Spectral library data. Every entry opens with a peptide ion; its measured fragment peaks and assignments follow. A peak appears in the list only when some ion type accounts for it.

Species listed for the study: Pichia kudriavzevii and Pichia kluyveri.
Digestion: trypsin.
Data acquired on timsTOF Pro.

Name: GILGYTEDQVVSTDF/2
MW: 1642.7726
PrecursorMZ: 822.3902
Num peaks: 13
281.110 22 y_2
341.219 19 b_4
382.155 30 y_3
451.182 13 y_4-H2O
469.191 45 y_4
504.276 31 b_5
568.261 64 y_5
716.366 15 b_7-H2O
795.382 15 y_7
892.411 19 y_8-H2O
1076.529 100 b_10
1140.510 16 y_10
1175.586 60 b_11
ID confidence: 99%

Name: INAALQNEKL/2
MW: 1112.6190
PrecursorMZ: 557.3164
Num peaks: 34
211.109 3 b_2-NH3
243.109 2 internal-QN
257.122 3 internal-NAA
299.169 15 b_3
353.183 13 b_4-NH3
356.191 2 internal-LQN
370.207 12 b_4
371.223 6 y_3-H2O
372.151 2 internal-QNE
372.187 3 internal-NEK
399.234 2 y_7-H2O++
483.289 3 b_5
485.234 3 internal-LQNE
491.776 2 b_9++
500.775 6 y_9++
503.283 25 y_4
548.804 12 precursor-NH3++
611.347 5 b_6
613.329 8 y_5-H2O
614.310 17 y_5-NH3
631.340 44 y_5
708.366 2 b_7-NH3
726.411 4 y_6-H2O
727.406 5 y_6-NH3
744.426 93 y_6
798.428 6 y_7-NH3
815.464 80 y_7
837.415 5 b_8-NH3
868.493 2 y_8-H2O
869.472 7 y_8-NH3
886.498 100 y_8
965.495 4 b_9-NH3
983.518 15 y_9-NH3
1000.541 58 y_9
ID confidence: 99%

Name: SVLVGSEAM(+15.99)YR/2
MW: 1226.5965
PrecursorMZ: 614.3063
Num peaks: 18
300.192 10 b_3
399.257 8 b_4
421.218 4 y_3-CH4SO
438.278 3 b_5-H2O
485.223 3 y_3
521.253 3 y_9++
556.260 7 y_4
672.356 3 b_7
685.304 2 y_5
708.331 4 y_6-CH4SO
765.351 38 y_7-CH4SO
772.322 12 y_6
811.334 3 y_7-H2O
829.352 100 y_7
864.424 13 y_8-CH4SO
928.423 38 y_8
977.504 3 y_9-CH4SO
1041.512 9 y_9
ID confidence: 99%